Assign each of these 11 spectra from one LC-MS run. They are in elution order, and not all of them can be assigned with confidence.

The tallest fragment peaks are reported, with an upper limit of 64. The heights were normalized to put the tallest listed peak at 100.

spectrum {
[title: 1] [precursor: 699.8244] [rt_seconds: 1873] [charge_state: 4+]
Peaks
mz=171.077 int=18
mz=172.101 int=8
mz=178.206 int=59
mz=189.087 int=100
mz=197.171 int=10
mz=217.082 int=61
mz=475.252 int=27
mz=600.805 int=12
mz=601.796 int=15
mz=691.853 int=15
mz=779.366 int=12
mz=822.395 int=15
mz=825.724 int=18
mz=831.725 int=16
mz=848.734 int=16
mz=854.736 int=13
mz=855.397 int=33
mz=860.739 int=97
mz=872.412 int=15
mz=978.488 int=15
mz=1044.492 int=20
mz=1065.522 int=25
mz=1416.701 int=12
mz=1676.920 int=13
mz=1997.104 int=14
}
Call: SESGTFTNTKETSSHHSGVAEFPSSGK 90%
Mass error: +1.8 ppm
Bond coverage: 7 of 26
Fragment assignments: 189.087: a2, 217.082: b2, 475.252: y5, 601.796: y12^2, 822.395: y8, 831.725: y24^3, 860.739: y25^3, 978.488: y10, 1065.522: y11

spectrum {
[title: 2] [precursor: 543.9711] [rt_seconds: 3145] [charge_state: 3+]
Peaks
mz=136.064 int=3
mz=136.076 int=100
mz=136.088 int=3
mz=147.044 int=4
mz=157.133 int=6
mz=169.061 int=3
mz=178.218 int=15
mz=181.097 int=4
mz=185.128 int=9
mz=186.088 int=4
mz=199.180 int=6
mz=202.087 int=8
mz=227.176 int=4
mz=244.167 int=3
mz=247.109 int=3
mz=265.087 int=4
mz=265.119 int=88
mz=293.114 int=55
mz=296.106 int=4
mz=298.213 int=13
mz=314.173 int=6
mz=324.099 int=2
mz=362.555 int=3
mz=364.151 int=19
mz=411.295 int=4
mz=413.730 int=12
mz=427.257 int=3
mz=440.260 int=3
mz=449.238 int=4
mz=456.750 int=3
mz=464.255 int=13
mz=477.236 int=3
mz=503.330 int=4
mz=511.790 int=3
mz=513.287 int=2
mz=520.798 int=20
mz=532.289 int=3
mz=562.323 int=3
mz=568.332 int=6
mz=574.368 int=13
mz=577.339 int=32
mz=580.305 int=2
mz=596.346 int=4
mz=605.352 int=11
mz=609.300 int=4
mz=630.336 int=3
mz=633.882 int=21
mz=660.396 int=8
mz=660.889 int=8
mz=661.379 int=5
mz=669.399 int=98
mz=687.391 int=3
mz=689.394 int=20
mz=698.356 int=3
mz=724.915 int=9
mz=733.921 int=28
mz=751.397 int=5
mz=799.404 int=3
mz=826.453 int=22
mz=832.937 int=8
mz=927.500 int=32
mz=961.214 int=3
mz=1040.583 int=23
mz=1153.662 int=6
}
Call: unidentified

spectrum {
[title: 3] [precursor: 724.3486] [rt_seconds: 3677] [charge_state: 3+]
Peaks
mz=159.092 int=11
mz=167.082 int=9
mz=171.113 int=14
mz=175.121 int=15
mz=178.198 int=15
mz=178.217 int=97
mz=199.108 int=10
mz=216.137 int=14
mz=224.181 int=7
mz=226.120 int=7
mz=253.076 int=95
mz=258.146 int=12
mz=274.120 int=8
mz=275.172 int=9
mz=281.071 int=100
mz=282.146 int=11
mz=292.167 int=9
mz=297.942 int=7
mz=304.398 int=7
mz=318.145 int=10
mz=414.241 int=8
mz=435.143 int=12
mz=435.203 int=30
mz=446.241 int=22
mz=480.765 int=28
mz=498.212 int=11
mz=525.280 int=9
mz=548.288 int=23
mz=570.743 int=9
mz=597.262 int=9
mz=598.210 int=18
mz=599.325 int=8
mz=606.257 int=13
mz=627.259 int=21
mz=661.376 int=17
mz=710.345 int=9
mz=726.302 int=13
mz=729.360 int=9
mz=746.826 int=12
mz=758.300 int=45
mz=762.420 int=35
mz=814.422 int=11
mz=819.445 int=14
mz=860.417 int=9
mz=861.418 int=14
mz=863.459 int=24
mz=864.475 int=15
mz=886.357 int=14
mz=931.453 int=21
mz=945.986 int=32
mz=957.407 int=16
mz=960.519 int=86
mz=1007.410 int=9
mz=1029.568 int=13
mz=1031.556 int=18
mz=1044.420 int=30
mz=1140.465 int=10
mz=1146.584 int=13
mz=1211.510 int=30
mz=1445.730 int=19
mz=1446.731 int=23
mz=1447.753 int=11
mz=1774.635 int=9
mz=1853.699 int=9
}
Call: C[+39.9949]HPGYKPTTDAPTTLIC[+57.0215]QK 75%
Fragment assignments: 171.113: PT-CO internal, 199.108: PT internal, 253.076: a2, 258.146: y2-NH3, 274.120: IC[+57.0215] internal, 275.172: y2, 281.071: b2, 292.167: YK internal, 318.145: PGY internal, 435.143: b4, 435.203: y3, 446.241: PGYK internal, 480.765: y8^2, 548.288: y4, 570.743: b10^2, 597.262: b11-H2O^2, 598.210: b5, 606.257: b11^2, 661.376: y5, 726.302: b6, 746.826: b14-H2O^2, 762.420: y6, 860.417: b16-NH3^2, 863.459: y7, 945.986: y17^2, 960.519: y8, 1031.556: y9, 1140.465: b10, 1146.584: y10, 1211.510: b11, 1445.730: y13, 1446.731: y13+i

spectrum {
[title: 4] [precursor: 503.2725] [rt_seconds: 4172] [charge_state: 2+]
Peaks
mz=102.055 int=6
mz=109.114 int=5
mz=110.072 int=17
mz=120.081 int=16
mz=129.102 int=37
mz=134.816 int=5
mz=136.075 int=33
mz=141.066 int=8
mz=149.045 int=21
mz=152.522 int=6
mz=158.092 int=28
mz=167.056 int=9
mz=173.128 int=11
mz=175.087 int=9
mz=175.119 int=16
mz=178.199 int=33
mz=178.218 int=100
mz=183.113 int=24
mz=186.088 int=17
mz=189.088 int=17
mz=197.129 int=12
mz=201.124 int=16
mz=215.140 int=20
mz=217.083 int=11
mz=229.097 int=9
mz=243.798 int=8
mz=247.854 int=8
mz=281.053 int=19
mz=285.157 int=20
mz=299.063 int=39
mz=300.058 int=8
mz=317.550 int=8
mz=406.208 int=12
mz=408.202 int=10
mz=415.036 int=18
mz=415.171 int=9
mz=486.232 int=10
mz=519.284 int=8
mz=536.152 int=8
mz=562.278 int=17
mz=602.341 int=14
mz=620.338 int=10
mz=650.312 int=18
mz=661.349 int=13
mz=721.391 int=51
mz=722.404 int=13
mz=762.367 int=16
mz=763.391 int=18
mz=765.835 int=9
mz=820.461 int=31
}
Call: NAVTTLW[+15.9949]GK 75%
Fragment assignments: 129.102: y1-H2O, 158.092: a2, 186.088: b2, 285.157: b3, 406.208: y3, 519.284: y4, 602.341: y5-H2O, 620.338: y5, 721.391: y6, 820.461: y7

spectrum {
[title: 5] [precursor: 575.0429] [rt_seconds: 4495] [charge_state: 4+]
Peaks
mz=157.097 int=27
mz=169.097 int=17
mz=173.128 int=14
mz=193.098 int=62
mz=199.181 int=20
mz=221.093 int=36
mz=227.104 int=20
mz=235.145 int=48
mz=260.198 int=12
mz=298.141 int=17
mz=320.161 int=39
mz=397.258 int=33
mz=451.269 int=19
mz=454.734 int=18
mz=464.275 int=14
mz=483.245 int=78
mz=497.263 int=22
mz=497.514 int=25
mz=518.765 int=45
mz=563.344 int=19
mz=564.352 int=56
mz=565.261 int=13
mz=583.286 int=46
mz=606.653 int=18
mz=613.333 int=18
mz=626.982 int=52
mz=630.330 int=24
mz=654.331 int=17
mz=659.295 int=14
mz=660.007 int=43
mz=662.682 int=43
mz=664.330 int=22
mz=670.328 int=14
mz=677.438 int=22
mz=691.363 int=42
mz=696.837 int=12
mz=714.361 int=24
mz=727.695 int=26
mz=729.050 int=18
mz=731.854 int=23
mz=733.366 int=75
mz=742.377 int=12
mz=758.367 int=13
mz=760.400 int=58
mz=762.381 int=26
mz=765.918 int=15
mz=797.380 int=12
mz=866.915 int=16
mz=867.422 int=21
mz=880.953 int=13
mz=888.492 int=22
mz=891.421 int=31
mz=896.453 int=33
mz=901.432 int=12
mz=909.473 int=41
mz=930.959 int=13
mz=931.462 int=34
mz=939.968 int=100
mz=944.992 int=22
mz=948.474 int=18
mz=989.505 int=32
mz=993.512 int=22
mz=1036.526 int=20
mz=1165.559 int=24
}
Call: VGYVSGWGRN[+0.9840]ANFKFTDHLK 55% / VGYVSGWGRNAN[+0.9840]FKFTDHLK 40%
Localization is not certain.
Fragment assignments for the leading candidate: 157.097: b2, 260.198: y2, 320.161: b3, 397.258: y3, 613.333: y5, 626.982: y16^3, 660.007: y17^3, 714.361: y18^3, 733.366: y19^3, 760.400: y6, 888.492: y7, 896.453: y15^2, 930.959: y16-H2O^2, 931.462: y16-NH3^2, 939.968: y16^2, 989.505: y17^2

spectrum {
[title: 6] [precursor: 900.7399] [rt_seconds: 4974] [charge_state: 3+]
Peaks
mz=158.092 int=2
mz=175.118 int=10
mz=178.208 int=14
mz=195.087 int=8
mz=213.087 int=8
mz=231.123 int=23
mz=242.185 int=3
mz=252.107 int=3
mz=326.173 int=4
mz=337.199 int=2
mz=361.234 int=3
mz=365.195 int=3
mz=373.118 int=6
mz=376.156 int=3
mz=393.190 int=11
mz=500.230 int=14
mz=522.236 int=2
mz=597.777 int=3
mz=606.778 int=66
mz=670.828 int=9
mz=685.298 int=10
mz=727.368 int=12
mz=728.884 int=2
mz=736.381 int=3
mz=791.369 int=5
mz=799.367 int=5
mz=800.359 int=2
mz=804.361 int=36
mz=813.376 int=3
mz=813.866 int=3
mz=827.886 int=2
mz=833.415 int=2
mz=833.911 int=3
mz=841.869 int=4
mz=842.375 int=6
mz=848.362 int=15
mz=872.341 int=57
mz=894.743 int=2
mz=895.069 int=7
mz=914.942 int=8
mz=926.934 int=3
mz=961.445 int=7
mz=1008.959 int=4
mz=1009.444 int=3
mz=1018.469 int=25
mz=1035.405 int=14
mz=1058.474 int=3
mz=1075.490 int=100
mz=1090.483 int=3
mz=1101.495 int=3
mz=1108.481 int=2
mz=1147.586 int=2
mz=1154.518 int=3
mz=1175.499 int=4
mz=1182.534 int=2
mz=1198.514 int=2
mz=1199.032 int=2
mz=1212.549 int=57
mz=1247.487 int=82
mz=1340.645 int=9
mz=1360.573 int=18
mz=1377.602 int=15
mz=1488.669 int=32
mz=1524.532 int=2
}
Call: C[+39.9949]SLRPC[+57.0215]DYPDIKHGGLYYESMR 70%
Fragment assignments: 158.092: y1-NH3, 175.118: y1, 195.087: HG internal, 213.087: PD internal, 242.185: IK internal, 326.173: PDI internal, 365.195: HGGL internal, 373.118: PC[+57.0215]D internal, 393.190: y3, 500.230: b4, 522.236: y4, 597.777: y10-H2O^2, 606.778: y10^2, 670.828: y11^2, 685.298: y5, 727.368: y12^2, 804.361: b13-H2O^2, 833.415: y14^2, 833.911: y14^2+i, 841.869: b14^2, 842.375: b14^2+i, 848.362: y6, 872.341: b7, 894.743: prec-H2O^3, 895.069: prec-NH3^3, 914.942: y15^2, 926.934: b16^2, 961.445: y7, 1018.469: y8, 1035.405: b8, 1058.474: y9-NH3, 1075.490: y9, 1154.518: b19^2, 1212.549: y10, 1247.487: b10, 1340.645: y11, 1360.573: b11, 1488.669: b12

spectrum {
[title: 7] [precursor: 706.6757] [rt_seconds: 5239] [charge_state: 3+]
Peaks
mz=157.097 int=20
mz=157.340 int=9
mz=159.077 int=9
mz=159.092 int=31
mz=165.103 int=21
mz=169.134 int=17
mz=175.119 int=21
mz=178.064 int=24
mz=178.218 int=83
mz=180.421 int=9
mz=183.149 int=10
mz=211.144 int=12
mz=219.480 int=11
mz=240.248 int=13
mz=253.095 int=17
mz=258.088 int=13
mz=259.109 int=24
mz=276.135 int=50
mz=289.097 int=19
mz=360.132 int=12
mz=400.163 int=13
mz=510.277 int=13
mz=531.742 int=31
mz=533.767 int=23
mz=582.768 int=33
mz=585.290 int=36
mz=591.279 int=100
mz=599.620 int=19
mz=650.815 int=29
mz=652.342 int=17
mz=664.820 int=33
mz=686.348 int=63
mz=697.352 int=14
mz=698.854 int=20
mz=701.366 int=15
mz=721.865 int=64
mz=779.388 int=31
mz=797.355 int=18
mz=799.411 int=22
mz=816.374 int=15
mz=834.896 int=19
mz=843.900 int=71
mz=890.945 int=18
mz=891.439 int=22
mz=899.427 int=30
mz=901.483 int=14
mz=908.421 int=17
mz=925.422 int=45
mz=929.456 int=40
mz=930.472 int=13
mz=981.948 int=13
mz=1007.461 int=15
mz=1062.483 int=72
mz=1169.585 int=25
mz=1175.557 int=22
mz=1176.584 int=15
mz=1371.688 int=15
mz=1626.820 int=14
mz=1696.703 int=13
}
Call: GVFQEDAPVIHQEMTGGFR 99%
Mass error: +2.5 ppm
Bond coverage: 10 of 18
Fragment assignments: 157.097: b2, 175.119: y1, 531.742: y9^2, 686.348: y12^2, 721.865: y13^2, 779.388: y14^2, 797.355: y7, 834.896: y15-H2O^2, 843.900: y15^2, 899.427: y16-NH3^2, 925.422: y8, 1062.483: y9, 1175.557: y10, 1176.584: b11-NH3, 1371.688: y12

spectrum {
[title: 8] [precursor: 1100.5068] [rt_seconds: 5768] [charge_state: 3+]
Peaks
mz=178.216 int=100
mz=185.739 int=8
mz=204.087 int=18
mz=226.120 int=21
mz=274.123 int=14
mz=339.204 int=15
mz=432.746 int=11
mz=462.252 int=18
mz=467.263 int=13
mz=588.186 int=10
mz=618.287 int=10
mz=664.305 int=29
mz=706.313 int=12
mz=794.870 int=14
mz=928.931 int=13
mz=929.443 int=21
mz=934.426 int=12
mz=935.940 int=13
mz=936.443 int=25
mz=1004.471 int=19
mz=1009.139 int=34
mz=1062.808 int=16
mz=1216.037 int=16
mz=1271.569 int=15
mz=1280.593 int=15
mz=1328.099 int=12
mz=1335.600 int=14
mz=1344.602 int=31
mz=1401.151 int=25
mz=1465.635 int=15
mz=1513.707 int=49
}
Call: IC[+57.0215]PQLQQ[+0.9840]YEMHGPEGLRVGYYDSDVMGR 45% / IC[+57.0215]PQLQ[+0.9840]QYEMHGPEGLRVGYYDSDVMGR 40%
Localization is not certain.
Fragment assignments for the leading candidate: 274.123: b2, 339.204: PQL internal, 462.252: y4, 467.263: PQLQ internal, 664.305: y6, 706.313: b11-H2O^2, 935.940: y17^2, 936.443: y17^2+i, 1004.471: y18^2, 1062.808: y27^3, 1216.037: y21^2, 1271.569: y22-H2O^2, 1335.600: y23-H2O^2, 1344.602: y23^2, 1401.151: y24^2, 1513.707: y26^2

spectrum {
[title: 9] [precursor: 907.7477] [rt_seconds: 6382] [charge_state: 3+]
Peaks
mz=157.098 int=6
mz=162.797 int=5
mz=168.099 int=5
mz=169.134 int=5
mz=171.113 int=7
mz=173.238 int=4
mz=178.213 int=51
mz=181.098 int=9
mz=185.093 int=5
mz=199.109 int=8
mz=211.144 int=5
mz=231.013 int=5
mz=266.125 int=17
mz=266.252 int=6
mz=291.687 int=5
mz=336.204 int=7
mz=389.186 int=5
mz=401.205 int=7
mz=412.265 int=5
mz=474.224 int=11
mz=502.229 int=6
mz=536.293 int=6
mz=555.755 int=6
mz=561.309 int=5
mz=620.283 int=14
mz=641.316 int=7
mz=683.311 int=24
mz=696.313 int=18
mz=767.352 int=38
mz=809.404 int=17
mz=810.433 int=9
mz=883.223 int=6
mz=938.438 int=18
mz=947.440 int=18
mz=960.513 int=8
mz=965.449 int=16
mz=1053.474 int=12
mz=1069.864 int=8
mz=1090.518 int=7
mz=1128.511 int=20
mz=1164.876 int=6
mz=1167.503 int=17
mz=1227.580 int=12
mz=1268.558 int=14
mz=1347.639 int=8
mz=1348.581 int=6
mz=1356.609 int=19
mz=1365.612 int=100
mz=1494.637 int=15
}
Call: HQPQEFPTYVEPTNDEIC[+57.0215]EAFR[+14.0157] 70% / HQPQEFPTYVEPTNDEIC[+57.0215]E[+14.0157]AFR 20%
Localization is not certain.
Fragment assignments for the leading candidate: 171.113: PT-CO internal, 181.098: PT-H2O internal, 199.109: PT internal, 266.125: b2, 336.204: y2, 474.224: b8-H2O^2, 502.229: PQEF internal, 536.293: y4, 555.755: b9-H2O^2, 620.283: b5, 683.311: y11^2, 696.313: y5, 767.352: b6, 809.404: y6, 938.438: y7, 947.440: b8-H2O, 965.449: b8, 1053.474: y8, 1128.511: b9, 1167.503: y9, 1227.580: b10, 1268.558: y10, 1348.581: y11-NH3, 1356.609: b11, 1365.612: y11, 1494.637: y12

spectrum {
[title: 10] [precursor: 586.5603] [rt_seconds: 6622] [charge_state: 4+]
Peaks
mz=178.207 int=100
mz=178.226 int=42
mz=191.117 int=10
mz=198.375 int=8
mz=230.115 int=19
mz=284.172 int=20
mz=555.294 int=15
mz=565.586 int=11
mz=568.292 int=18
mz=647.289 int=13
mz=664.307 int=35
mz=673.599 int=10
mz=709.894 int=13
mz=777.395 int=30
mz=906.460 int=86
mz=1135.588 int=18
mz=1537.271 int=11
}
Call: ETLSHNLELGLTQGSFAFIHK via the M+1 peak 60%
Fragment assignments: 284.172: y2, 568.292: y10^2, 664.307: b6-H2O, 709.894: y13^2, 777.395: b7-H2O, 1135.588: y10

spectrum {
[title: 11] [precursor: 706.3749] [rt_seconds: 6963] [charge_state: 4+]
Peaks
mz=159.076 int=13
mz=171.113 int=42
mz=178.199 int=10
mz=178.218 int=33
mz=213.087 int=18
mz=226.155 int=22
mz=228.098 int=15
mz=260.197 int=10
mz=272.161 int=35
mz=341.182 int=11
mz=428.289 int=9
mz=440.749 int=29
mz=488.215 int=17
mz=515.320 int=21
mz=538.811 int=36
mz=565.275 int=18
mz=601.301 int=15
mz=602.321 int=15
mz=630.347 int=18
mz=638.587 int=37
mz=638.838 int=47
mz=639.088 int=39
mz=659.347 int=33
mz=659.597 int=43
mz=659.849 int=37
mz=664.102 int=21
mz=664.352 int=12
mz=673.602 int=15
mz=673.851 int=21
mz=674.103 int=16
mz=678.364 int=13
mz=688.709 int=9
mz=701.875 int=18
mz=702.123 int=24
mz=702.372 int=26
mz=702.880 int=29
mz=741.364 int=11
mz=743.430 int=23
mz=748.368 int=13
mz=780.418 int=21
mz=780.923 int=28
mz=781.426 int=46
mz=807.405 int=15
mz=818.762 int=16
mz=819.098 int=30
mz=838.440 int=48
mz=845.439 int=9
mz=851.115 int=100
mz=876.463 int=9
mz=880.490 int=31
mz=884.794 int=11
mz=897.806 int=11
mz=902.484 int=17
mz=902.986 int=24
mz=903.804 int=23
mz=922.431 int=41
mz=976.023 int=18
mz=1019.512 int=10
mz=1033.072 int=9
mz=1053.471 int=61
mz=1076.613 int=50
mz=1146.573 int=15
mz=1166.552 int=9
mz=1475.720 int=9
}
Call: LGTPDFQLFKN[+0.9840]GVAQEPVHLDSPAIK 99%
Mass error: +1.9 ppm
Bond coverage: 18 of 25
Fragment assignments: 159.076: GT internal, 171.113: b2, 213.087: PD internal, 260.197: y2, 272.161: b3, 428.289: y4, 440.749: y8^2, 488.215: PDFQ internal, 515.320: y5, 538.811: y10^2, 601.301: PDFQL internal, 630.347: y6, 638.587: y23^4, 638.838: y23^4+i, 639.088: y23^4+2i, 688.709: y19^3, 701.875: prec-H2O^4, 702.123: prec-NH3^4, 702.372: prec-NH3^4+i, 702.880: y13^2, 741.364: b7-H2O, 743.430: y7, 748.368: PDFQLF internal, 780.418: y21^3, 780.923: y15^2, 781.426: y15^2+i, 818.762: y22^3, 819.098: y22^3+i, 838.440: y16^2, 851.115: y23^3, 880.490: y8, 884.794: y24^3, 902.484: y17^2, 902.986: y17^2+i, 903.804: y25^3, 976.023: y18^2, 1019.512: b9, 1076.613: y10

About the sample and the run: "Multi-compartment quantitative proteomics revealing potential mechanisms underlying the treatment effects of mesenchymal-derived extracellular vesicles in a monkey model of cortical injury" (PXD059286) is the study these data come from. The sample was obtained from Macaca mulatta. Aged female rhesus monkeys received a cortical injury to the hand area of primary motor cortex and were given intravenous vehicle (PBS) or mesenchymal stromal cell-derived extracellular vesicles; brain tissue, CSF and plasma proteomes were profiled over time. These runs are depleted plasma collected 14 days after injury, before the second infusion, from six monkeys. The sample: material: depleted plasma; health: cortical injury of primary motor cortex; time: 14 days after injury (before second infusion). The protease here was trypsin. MS2 spectra: HCD, acquired on Orbitrap Fusion Lumos.